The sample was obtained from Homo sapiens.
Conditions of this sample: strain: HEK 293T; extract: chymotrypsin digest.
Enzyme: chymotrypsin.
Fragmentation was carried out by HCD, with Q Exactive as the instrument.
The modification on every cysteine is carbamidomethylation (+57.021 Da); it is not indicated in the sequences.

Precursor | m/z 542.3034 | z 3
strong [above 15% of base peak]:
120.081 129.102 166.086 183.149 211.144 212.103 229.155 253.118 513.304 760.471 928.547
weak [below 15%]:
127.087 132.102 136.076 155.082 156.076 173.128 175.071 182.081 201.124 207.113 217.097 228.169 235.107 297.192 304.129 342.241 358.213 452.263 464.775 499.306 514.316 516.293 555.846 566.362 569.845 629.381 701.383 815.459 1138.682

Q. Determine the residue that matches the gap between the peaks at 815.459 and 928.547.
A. A difference of 113.088 is observed; it matches leucine or isoleucine (L/I), residue mass 113.084.

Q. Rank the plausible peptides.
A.
- VKTEKSAALPIFSSF, confident

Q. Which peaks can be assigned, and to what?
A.
Imm-F 120.081
y1 166.086
SS internal 175.071
b2-NH3 211.144
b2 228.169
y2-H2O 235.107
y2 253.118
PIF internal 358.213
b9^2 464.775
b10^2 513.304
b11^2 569.845
b8 815.459
b9 928.547
b11 1138.682

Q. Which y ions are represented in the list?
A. y1 and y2.

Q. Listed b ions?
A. b2, b8, b9, b10 and b11.